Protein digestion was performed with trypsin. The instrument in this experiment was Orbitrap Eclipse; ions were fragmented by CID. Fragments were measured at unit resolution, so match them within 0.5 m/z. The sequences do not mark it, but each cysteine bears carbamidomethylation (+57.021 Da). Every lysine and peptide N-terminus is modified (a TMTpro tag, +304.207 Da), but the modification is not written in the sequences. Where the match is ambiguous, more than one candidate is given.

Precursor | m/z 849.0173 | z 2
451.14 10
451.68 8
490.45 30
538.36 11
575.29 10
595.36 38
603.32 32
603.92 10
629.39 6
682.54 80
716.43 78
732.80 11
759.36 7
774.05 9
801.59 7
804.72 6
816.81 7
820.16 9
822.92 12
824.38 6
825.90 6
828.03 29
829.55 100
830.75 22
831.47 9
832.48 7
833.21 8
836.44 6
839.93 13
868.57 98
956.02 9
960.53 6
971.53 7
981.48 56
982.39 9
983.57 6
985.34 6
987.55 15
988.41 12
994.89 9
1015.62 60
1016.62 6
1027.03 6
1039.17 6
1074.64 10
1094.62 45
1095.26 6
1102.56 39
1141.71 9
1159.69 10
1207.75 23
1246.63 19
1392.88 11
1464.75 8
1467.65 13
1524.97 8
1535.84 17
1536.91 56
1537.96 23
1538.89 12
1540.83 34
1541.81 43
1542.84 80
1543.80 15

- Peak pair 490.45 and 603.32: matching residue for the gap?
  The two peaks differ by 112.87; this matches leucine or isoleucine (L/I), residue mass 113.08.

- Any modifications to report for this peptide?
  Modifications to report: none.

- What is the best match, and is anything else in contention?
  GQILLWSGSK
How sure: 0.99

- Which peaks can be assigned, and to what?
  * 490.45 = b2
* 538.36 = y2
* 575.29 = a3
* 595.36 = y3
* 603.32 = b3
* 682.54 = y4
* 716.43 = b4
* 801.59 = a5
* 829.55 = b5
* 839.93 = parent-H2O++
* 868.57 = y5
* 981.48 = y6
* 982.39 = y6 isotope
* 1015.62 = b6
* 1016.62 = b6 isotope
* 1074.64 = a7
* 1094.62 = y7
* 1102.56 = b7
* 1141.71 = b8-H2O
* 1159.69 = b8
* 1207.75 = y8
* 1246.63 = b9